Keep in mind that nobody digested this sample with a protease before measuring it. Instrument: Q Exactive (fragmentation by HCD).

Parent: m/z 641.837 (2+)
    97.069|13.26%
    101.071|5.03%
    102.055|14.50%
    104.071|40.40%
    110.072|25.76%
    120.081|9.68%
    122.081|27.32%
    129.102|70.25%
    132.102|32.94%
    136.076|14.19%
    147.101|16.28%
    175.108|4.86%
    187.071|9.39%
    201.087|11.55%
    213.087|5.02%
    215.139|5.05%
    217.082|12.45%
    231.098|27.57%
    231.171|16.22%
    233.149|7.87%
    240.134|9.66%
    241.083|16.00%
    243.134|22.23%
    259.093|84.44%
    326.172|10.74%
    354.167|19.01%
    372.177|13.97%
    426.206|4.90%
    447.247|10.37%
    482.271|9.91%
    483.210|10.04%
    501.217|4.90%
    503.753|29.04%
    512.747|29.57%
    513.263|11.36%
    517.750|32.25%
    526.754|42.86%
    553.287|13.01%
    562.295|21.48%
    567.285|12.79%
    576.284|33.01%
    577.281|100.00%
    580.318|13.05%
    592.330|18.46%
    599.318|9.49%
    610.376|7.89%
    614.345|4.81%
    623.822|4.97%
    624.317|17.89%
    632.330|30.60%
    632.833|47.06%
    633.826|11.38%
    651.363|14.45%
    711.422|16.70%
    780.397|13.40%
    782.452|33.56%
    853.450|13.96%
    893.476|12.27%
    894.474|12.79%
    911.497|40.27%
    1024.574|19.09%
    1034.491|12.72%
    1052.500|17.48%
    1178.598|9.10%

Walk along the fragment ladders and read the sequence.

A neutral mass of 1281.659 Da follows from the precursor at m/z 641.837 with charge 2+.

y ions, from the C-terminus, starting at water plus a proton (19.018):
y1 132.102: +113.084 = L/I
y2 231.171: +99.069 = V
y4 482.271: +251.100 = a gap consistent with H + N
y5 610.376: +128.105 = K
y6 711.422: +101.046 = T
y7 782.452: +71.030 = A
y8 911.497: +129.045 = E
y9 1024.574: +113.077 = L/I
Whole peptide (MH+) minus the last y ion: 258.09 = perhaps E + E

b series from the N-terminal end, starting value H+ (1.007):
b2 259.093: +258.086 = perhaps E + E
b3 372.177: +113.084 = L/I
b4 501.217: +129.040 = E
b 1052.500: +551.283 = a gap, not read here
From the last b ion to the whole peptide (MH+ - H2O): 212.16 = a gap consistent with L/I + V

Combined: [gap 258.086]LEATK[gap 251.100]VL. These steps give only the mass of each gap. Leu and Ile weigh the same, so both are written L.

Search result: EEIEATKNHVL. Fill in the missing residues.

258.086 Da is EE, whose residues add up to 258.085.
251.100 Da is NH, whose residues add up to 251.102.
The peptide's calculated mass is 1281.656 Da.

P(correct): 0.99
Interpreted peaks: 132.10 -> y1, 231.17 -> y2, 482.27 -> y4, 610.38 -> y5, 711.42 -> y6, 782.45 -> y7, 911.50 -> y8, 1024.57 -> y9, 259.09 -> b2, 372.18 -> b3, 501.22 -> b4, 1052.50 -> b9, 526.75 -> b9++, 576.28 -> b10++, 893.48 -> y8-H2O, 894.47 -> y8-NH3, 447.25 -> y8-H2O++, 241.08 -> b2-H2O, 354.17 -> b3-H2O, 483.21 -> b4-H2O, 1034.49 -> b9-H2O, 517.75 -> b9-H2O++, 567.29 -> b10-H2O++, 102.06 -> a1, 231.10 -> a2, 632.83 -> p-H2O++, 201.09 -> int(EA), 215.14 -> int(EI-CO), 243.13 -> int(EI), 110.07 -> imm(H)